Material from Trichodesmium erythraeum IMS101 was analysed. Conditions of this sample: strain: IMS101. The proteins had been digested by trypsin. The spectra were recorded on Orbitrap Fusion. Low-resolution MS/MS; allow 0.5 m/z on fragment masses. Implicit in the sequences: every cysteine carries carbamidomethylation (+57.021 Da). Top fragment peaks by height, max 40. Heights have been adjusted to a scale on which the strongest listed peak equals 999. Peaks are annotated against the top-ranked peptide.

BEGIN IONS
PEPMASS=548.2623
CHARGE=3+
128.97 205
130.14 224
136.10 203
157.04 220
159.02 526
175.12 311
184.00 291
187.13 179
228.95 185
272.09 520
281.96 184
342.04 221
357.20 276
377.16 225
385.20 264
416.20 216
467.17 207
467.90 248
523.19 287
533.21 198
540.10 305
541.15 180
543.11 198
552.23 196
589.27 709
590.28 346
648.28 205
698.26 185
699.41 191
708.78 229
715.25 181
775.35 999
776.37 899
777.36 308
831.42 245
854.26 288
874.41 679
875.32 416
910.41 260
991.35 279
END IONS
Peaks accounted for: {"157.04": "y1-H2O", "159.02": "W immonium", "175.12": "y1", "228.95": "b2", "272.09": "y2", "385.20": "y3", "589.27": "y5", "590.28": "y5 isotope", "775.35": "y6", "874.41": "y7", "875.32": "y7 isotope"}
Call: NNSNDSHVWGFLPR
ID confidence: near certain
Modifications: none; Formula: C72H103N23O22; Mass error: +0.2 ppm; Cleavages seen: 7 of 13; Protein: Signal peptidase I (Tery_1310, Q116D9); Species: Trichodesmium erythraeum; Measured neutral mass: 1641.765 Da; Residues whose order the peaks leave open: S3-H7, G10-F11